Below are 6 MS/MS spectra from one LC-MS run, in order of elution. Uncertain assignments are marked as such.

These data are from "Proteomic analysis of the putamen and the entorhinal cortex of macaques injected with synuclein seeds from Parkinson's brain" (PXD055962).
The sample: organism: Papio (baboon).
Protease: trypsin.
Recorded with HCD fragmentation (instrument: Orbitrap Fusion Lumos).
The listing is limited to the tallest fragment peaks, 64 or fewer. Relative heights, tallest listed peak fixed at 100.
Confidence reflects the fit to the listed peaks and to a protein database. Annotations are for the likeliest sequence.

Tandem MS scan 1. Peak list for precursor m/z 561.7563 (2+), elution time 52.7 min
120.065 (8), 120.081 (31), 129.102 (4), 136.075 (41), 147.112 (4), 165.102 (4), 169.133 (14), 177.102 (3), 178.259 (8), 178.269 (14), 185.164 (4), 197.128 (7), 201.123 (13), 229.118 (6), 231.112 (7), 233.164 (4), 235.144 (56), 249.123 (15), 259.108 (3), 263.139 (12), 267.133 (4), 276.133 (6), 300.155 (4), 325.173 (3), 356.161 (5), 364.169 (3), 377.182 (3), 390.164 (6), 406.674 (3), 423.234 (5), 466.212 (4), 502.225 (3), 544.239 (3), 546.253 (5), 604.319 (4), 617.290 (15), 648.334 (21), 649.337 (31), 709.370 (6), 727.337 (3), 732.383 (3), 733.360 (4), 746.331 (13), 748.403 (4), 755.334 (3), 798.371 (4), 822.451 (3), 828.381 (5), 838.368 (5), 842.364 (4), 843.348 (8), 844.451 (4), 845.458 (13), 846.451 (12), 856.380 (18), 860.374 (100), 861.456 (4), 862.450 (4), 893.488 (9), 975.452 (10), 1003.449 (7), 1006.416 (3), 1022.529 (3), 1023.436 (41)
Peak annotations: no ion series assigned
Putative peptide: unassigned

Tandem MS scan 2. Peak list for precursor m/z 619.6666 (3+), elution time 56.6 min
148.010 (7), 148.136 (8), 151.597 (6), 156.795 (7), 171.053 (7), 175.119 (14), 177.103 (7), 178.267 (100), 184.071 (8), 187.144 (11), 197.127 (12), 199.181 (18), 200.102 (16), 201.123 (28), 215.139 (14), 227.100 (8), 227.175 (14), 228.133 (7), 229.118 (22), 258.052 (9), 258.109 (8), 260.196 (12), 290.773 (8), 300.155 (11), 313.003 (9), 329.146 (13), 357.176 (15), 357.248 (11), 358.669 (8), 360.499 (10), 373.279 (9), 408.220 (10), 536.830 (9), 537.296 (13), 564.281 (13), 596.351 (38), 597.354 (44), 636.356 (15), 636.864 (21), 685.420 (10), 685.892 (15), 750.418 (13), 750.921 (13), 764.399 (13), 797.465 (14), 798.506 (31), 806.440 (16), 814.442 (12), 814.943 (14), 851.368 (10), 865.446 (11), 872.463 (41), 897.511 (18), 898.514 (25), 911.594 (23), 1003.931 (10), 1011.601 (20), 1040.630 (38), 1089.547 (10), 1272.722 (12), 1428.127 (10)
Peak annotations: 260.196 is y2 +LK | 373.279 is y3 +L | 187.144 is y3++ | 1272.722 is y11 | 636.864 is y11++ | 750.921 is y13++ +EV | 814.943 is y14++ +Q | 872.463 is y15++ +D | 229.118 is b2 +LD | 357.176 is b3 +Q | 564.281 is b10++ | 806.440 is y14-NH3++ | 201.123 is a2 | 300.155 is int(EVA)
Putative peptide: LDQEVAEVDKN[Deamidated]IELLK
Est. probability: 35%
Alternatives: LDQ[Deamidated]EVAEVDKNIELLK (confidence 5%)

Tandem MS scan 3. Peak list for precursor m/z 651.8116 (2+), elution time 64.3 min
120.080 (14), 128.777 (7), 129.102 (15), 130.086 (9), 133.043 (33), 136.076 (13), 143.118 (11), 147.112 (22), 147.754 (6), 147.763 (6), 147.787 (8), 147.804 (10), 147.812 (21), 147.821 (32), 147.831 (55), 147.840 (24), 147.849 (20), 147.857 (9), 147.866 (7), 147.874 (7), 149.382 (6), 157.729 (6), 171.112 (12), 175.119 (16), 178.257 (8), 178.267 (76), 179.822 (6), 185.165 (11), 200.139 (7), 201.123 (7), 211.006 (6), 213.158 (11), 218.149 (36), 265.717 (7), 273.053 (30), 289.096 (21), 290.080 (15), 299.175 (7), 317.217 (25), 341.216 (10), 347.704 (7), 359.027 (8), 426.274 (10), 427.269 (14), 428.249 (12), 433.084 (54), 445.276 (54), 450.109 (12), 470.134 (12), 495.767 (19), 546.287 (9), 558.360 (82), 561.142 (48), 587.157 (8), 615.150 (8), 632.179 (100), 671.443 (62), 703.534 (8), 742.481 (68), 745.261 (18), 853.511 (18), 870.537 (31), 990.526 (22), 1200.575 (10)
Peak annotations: 147.112 is y1 +K | 218.149 is y2 +A | 317.217 is y3 +V | 445.276 is y4 +Q | 558.360 is y5 +L | 671.443 is y6 +L | 742.481 is y7 +A | 870.537 is y8 +Q | 273.053 is b2 +C[Pyro-carbamidomethyl]E | 433.084 is b3 +C[Carbamidomethyl] | 561.142 is b4 +Q | 632.179 is b5 +A | 745.261 is b6 +L | 129.102 is y1-H2O | 130.086 is y1-NH3 | 200.139 is y2-H2O | 201.123 is y2-NH3 | 427.269 is y4-H2O | 428.249 is y4-NH3 | 853.511 is y8-NH3 | 615.150 is b5-NH3 | 143.118 is int(VA-CO) | 171.112 is int(VA) | 289.096 is int(C[Carbamidomethyl]Q) | 290.080 is int(EC[Carbamidomethyl]) | 341.216 is int(LQV) | 426.274 is int(QALL) | 133.043 is immonium C(cam)
Putative peptide: C[Pyro-carbamidomethyl]EC[Carbamidomethyl]QALLQVAK
Est. probability: 75%

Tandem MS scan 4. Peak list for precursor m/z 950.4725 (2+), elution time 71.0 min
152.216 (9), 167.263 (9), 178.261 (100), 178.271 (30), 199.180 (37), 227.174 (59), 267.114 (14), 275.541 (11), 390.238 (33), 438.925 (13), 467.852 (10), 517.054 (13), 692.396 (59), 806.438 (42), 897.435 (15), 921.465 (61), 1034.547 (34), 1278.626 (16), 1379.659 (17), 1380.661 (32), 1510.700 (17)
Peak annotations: 692.396 is y6 | 806.438 is y7 +N | 921.465 is y8 +N[Deamidated] | 1034.547 is y9 +I | 1278.626 is y11 +DE | 1379.659 is y12 +T | 1510.700 is y13 +M | 227.174 is b2 +IL | 390.238 is b3 +Y | 199.180 is a2
Putative peptide: ILYMTDEIN[Deamidated]NPSFTIK
Est. probability: 95%
Formula: C86H134N18O28S; Precursor error: -1.6 ppm; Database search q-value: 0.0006

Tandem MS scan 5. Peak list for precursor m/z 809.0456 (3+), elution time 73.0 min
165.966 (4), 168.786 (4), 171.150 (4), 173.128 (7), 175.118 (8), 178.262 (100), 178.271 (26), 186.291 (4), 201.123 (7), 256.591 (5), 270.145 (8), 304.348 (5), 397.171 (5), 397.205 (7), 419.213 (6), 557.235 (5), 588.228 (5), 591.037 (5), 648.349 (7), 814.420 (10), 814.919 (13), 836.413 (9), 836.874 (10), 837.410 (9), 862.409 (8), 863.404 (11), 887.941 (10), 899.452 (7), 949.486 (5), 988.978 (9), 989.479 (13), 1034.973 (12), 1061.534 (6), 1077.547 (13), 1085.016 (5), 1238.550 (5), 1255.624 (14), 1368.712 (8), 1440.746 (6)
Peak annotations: 175.118 is y1 +R | 648.349 is y5 | 899.452 is y7 +NH | 1255.624 is y10 +NEL | 1368.712 is y11 +I | 814.420 is y14++ +TSA | 887.941 is y15++ +F | 988.978 is y17++ +DS | 201.123 is b2 +LS | 270.145 is b3-H2O | 173.128 is a2 | 814.919 is y14++ isotope | 989.479 is y17++ isotope
Putative peptide: LSSC[Carbamidomethyl]DSFTSAINELNHC[Carbamidomethyl]LSLR via the M+1 peak
Est. probability: 90%
Formula: C100H162N30O36S2; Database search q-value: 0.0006

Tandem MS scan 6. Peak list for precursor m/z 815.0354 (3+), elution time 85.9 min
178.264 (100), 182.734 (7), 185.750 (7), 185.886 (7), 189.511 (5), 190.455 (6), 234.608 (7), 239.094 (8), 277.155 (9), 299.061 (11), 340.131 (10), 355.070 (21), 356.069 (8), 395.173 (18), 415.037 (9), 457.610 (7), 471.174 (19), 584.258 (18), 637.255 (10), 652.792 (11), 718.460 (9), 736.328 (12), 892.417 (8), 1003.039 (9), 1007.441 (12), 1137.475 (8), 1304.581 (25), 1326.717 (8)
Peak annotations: 637.255 is y5 | 736.328 is y6 +V | 892.417 is y8 +GV | 1007.441 is y9 +D | 1304.581 is y12 +PAE | 652.792 is y12++ | 340.131 is b3 +C[Pyro-carbamidomethyl]PV | 471.174 is b4 +M | 584.258 is b5 +L
Putative peptide: C[Pyro-carbamidomethyl]PVMLVVGDNAPAEDGVVEC[Carbamidomethyl]NSK
Est. probability: 40%